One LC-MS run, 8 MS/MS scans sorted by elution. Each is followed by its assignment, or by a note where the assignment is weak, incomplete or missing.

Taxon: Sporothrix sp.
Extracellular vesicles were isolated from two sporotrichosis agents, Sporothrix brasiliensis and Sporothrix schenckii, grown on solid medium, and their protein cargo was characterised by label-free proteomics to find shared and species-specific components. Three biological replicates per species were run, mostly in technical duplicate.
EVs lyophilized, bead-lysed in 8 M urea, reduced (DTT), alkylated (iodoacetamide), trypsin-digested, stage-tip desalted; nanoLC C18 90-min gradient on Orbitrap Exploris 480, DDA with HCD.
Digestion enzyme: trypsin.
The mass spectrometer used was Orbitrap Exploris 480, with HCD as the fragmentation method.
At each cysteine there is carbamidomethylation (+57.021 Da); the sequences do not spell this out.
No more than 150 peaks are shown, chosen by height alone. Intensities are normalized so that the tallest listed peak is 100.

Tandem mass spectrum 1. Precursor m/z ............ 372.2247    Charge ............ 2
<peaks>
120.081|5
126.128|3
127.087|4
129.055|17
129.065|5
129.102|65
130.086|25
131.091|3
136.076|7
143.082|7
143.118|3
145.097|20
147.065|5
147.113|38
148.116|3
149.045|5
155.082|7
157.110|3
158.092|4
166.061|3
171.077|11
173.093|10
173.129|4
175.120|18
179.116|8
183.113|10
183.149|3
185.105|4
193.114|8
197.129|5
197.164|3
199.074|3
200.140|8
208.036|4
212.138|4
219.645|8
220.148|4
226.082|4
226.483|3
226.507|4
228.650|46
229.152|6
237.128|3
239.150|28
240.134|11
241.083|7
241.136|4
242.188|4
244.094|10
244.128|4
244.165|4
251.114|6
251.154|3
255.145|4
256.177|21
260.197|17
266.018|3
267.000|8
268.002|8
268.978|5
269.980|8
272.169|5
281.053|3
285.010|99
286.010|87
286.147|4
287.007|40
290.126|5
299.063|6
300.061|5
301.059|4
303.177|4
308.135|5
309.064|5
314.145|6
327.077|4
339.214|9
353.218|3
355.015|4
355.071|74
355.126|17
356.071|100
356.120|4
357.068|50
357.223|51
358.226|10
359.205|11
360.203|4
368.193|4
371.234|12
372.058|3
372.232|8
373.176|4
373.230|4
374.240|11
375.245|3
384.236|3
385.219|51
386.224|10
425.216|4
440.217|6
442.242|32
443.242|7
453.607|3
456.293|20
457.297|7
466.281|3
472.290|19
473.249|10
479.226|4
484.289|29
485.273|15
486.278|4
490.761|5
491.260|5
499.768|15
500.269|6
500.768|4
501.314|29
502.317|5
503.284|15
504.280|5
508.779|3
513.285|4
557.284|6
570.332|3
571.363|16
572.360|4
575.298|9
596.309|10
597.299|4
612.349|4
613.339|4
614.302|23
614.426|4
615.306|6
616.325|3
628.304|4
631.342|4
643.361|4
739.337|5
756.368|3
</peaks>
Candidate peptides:
1. TAVISPR [70%]
Annotation: 145.097 [a2], 155.082 [b2-H2O], 157.110 [y1-H2O], 158.092 [y1-NH3], 173.093 [b2], 175.120 [y1], 244.165 [a3], 255.145 [y2-NH3], 272.169 [y2], 359.205 [y3], 472.290 [y4], 571.363 [y5]

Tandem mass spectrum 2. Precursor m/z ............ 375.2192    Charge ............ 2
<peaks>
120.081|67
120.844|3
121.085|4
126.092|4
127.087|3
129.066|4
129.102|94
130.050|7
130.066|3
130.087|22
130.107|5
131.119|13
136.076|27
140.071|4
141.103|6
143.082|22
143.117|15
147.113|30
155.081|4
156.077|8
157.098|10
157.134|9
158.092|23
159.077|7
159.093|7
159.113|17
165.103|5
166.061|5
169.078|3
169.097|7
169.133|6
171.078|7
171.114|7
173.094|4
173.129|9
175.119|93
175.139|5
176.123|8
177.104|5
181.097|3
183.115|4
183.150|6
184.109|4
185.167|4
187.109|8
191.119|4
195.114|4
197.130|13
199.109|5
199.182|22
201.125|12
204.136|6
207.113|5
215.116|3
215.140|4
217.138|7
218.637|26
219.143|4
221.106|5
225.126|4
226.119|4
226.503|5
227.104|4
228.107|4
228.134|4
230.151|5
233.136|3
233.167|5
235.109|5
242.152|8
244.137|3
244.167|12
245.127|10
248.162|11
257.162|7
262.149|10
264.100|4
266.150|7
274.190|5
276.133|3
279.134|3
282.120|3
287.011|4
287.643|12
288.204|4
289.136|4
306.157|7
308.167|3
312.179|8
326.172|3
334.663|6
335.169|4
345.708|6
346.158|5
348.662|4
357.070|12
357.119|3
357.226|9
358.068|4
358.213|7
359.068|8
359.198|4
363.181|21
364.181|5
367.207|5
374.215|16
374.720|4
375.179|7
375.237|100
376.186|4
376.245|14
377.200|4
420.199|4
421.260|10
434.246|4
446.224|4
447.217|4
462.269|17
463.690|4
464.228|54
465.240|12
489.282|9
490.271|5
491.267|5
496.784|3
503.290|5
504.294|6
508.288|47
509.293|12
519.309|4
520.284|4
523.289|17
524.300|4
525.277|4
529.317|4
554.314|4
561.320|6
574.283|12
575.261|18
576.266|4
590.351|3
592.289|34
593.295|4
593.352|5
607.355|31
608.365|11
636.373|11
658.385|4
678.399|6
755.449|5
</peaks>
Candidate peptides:
1. AAVSFVR [95%]
Mods: none
Chemical formula: C34H56N10O9
Precursor mass error: +0.9 ppm
Share of listed intensity explained: 23%
Backbone bonds with an ion: 6 of 6
Annotation: 120.081 [imm(F)], 121.085 [imm(F) isotope], 143.082 [b2], 158.092 [y1-NH3], 175.119 [y1], 176.123 [y1 isotope], 242.152 [b3], 257.162 [y2-NH3], 274.190 [y2], 421.260 [y3], 490.271 [y4-H2O], 491.267 [y4-NH3], 508.288 [y4], 509.293 [y4 isotope], 607.355 [y5], 678.399 [y6]

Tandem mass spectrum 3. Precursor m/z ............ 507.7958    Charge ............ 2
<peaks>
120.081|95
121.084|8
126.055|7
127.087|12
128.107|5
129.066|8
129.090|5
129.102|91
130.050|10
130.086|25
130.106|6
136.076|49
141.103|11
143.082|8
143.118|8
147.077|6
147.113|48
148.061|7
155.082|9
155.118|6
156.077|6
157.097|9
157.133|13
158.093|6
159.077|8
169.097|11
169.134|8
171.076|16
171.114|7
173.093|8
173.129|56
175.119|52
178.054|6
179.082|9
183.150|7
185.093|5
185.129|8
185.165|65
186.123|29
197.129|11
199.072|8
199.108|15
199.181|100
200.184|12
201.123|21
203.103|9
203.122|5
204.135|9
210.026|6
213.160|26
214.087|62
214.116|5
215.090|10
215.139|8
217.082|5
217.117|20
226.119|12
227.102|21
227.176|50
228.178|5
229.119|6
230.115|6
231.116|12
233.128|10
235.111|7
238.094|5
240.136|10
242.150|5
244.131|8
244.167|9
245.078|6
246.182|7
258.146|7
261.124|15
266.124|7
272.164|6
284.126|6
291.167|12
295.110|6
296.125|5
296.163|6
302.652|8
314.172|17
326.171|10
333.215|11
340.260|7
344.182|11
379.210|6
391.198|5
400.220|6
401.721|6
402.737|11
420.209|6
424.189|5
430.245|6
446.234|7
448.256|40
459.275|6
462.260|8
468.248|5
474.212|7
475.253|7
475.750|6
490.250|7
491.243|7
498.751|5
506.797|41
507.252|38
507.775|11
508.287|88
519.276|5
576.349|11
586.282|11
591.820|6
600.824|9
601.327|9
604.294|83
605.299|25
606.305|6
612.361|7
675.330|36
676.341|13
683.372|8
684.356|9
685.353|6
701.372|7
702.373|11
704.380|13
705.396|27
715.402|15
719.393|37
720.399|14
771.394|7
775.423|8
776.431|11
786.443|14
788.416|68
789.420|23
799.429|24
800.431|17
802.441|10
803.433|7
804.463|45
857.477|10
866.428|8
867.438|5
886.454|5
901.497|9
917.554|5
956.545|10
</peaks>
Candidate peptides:
1. IILAPSEGSK [90%]
Mods: none
Chemical formula: C45H79N11O15
Precursor mass error: +1.3 ppm
Share of listed intensity explained: 28%
Backbone bonds with an ion: 7 of 9
Annotation: 129.102 [y1-H2O], 130.086 [y1-NH3], 130.106 [y1-H2O isotope], 147.113 [y1], 199.181 [a2], 200.184 [a2 isotope], 217.117 [y2-NH3], 227.176 [b2], 228.178 [b2 isotope], 291.167 [y3], 302.652 [y6(2+)], 340.260 [b3], 420.209 [y4], 586.282 [y6-H2O], 604.294 [y6], 605.299 [y6 isotope], 606.305 [y6 2nd isotope], 675.330 [y7], 771.394 [y8-NH3], 788.416 [y8], 789.420 [y8 isotope], 901.497 [y9]

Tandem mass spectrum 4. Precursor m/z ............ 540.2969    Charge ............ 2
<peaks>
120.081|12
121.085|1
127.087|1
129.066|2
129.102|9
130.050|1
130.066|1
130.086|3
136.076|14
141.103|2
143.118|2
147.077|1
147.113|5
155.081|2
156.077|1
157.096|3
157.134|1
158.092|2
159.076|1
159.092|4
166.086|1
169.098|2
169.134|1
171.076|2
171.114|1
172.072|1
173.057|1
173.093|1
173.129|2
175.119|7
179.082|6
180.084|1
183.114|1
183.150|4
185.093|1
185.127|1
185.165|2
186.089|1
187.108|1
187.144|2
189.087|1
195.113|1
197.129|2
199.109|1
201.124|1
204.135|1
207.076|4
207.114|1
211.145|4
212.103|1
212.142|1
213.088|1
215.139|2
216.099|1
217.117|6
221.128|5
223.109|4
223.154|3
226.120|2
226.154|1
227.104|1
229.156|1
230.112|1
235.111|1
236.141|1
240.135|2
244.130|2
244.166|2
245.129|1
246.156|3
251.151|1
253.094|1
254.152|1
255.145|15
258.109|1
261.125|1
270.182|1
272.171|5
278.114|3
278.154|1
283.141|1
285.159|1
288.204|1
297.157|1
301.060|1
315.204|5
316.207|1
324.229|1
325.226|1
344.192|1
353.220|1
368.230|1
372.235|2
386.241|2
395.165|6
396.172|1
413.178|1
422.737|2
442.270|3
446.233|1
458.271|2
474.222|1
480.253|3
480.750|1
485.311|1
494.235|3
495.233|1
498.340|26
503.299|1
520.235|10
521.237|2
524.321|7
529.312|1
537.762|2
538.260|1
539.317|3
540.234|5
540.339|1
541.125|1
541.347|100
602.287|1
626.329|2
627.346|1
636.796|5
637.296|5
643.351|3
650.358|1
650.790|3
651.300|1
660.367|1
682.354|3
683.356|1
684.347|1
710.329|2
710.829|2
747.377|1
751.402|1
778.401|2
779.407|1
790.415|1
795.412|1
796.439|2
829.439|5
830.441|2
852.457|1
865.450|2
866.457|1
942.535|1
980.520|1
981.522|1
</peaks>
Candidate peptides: no confident match

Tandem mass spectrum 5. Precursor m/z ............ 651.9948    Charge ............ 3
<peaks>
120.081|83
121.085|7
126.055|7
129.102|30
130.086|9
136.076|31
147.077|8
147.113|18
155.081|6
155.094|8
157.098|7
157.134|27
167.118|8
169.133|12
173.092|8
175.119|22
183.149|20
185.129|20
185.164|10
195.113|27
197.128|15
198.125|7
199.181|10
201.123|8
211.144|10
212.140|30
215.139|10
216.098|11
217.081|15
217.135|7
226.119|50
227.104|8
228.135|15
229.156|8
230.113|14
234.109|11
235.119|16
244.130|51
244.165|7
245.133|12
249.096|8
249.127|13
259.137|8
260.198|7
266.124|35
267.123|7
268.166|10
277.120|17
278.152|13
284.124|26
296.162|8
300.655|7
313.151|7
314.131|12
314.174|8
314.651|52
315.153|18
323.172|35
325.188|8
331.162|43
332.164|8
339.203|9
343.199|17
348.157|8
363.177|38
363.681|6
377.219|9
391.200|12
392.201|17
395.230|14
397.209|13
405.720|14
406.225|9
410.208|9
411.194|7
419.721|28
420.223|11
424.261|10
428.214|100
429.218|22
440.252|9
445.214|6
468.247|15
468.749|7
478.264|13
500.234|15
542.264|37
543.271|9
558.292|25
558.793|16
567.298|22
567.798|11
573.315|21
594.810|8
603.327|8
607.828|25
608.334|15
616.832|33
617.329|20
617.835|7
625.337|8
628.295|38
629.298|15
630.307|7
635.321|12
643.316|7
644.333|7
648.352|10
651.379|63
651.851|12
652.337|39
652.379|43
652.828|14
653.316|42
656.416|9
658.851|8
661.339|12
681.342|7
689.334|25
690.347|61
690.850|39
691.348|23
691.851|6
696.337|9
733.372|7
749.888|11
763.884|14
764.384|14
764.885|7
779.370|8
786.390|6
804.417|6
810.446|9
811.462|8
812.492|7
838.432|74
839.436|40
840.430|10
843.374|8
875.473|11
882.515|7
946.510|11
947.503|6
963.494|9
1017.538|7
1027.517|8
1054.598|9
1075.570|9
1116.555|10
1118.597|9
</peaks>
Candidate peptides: unknown

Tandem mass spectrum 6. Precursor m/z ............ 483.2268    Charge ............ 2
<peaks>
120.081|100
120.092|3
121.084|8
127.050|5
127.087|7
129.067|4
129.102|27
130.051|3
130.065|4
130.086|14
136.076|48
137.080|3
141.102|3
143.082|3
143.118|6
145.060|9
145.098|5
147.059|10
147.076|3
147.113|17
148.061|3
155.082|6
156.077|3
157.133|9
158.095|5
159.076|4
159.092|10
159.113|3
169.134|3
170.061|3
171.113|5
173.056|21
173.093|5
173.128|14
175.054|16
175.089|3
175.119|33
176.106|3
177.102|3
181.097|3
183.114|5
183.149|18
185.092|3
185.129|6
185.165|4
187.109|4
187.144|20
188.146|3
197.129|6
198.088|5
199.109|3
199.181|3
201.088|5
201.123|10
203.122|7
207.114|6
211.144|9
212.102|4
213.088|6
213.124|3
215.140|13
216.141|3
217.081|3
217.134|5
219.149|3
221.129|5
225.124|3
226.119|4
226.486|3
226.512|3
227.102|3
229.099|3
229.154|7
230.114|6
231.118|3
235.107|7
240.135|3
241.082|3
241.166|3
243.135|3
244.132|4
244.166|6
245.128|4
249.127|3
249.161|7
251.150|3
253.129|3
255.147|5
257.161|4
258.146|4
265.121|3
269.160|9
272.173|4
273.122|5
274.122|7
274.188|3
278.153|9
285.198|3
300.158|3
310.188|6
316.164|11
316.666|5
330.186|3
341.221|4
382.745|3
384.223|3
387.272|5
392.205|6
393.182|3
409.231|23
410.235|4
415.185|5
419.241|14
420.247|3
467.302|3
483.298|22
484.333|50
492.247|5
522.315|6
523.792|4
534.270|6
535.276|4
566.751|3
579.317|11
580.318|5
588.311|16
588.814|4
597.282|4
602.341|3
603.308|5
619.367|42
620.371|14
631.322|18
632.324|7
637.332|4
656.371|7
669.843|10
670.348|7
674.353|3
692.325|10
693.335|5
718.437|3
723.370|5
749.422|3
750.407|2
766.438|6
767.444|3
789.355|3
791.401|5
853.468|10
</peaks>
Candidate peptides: no reliable match

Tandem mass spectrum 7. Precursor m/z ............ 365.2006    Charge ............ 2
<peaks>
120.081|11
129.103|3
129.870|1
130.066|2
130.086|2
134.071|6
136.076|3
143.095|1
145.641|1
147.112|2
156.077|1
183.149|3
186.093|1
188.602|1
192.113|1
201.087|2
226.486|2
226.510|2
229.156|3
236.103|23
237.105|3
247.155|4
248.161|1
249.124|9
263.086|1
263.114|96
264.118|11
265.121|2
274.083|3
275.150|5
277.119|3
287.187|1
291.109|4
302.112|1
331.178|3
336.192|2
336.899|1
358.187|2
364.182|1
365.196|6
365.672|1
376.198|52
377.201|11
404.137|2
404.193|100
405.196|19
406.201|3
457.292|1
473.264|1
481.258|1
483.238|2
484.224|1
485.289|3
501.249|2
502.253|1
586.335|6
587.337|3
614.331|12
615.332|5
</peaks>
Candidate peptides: no peptide assigned

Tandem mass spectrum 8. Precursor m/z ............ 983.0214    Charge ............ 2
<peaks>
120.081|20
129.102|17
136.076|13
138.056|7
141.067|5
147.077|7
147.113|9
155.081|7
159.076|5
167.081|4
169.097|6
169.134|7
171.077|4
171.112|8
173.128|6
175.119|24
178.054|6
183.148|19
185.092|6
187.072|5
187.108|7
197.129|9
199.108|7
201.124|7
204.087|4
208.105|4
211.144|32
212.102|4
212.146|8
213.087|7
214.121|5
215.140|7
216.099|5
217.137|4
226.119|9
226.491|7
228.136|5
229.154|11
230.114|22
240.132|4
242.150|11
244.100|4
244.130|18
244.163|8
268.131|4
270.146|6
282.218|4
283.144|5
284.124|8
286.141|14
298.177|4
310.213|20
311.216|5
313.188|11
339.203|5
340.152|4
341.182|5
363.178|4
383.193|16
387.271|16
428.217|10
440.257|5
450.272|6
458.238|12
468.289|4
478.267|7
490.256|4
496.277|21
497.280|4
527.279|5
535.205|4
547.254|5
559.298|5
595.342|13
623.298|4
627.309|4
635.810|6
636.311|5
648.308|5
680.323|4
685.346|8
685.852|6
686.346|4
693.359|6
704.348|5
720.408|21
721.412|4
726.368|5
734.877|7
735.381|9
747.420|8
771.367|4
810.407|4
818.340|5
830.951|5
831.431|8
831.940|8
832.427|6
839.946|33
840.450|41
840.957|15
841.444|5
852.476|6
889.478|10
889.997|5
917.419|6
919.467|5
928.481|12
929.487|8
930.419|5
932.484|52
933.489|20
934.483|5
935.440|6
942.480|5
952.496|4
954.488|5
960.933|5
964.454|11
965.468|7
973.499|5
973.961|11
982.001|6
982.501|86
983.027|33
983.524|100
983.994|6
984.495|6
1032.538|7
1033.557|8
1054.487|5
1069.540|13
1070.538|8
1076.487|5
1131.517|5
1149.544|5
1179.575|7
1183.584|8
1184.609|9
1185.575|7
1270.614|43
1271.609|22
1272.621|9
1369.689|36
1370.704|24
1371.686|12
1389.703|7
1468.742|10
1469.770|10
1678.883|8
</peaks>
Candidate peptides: no peptide assigned